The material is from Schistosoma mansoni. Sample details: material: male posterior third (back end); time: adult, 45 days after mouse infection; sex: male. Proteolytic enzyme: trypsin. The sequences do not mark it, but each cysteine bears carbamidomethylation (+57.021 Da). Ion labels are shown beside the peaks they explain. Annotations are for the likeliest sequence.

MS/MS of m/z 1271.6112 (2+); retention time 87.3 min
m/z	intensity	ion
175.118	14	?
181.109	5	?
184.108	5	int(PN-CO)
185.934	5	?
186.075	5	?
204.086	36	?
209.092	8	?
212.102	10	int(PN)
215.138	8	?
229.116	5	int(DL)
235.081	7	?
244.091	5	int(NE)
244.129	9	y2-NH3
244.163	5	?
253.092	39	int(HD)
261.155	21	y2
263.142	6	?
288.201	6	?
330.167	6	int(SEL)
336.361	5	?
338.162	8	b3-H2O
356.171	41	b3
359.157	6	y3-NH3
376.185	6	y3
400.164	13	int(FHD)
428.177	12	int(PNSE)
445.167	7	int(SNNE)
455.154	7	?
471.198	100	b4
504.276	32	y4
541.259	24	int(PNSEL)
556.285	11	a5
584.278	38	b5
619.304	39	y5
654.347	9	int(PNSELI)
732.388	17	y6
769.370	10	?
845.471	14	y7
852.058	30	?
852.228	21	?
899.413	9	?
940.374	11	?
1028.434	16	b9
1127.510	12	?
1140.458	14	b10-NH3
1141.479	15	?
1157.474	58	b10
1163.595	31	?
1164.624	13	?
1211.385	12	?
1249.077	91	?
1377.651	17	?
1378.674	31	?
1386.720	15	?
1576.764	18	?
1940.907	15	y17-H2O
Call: AFHDLSNNEELPNSELIDKDNK
Confidence: 99%
Calculated mass: 2541.1983 Da | Mass error: +3.7 ppm | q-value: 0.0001 | Measured neutral mass: 2541.208 Da